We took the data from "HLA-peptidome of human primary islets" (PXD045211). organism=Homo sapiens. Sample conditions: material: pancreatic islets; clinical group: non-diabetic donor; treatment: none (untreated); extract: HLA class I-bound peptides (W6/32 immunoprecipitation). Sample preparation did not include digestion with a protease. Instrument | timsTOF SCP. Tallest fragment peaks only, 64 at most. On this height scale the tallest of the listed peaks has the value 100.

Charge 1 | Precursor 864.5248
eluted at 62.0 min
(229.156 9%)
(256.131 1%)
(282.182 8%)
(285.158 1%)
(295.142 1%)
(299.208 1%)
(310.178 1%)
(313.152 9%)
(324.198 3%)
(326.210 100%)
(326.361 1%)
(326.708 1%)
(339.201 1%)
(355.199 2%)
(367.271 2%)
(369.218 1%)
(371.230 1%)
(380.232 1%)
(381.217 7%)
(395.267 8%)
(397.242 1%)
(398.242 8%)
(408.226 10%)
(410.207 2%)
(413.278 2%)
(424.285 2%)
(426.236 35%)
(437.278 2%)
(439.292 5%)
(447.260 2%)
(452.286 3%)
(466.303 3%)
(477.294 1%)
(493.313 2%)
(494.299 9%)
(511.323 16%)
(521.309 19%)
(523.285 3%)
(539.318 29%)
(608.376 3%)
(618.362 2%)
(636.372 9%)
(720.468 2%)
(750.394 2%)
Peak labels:
  229.156 y2+
  256.131 internal-SPA
  282.182 internal-PAL
  285.158 a4+
  295.142 b4-H2O+
  313.152 b4+
  326.210 y3+
  369.218 internal-SPAL
  395.267 internal-PALL
  398.242 a5+
  408.226 b5-H2O+
  426.236 b5+
  439.292 y4+
  511.323 a6+
  521.309 b6-H2O+
  539.318 b6+
  608.376 a7+
  618.362 b7-H2O+
  636.372 b7+
  720.468 y7+
Call: GSPALLPPL, probable, 95%
Mods: none | Chemical formula: C41H69N9O11 | Calculated mass: 863.5117 Da | Precursor error: +6.8 ppm | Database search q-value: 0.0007 | Organism: Homo sapiens | Order not shown by the fragments: G1-S2, P3-A4, P8-L9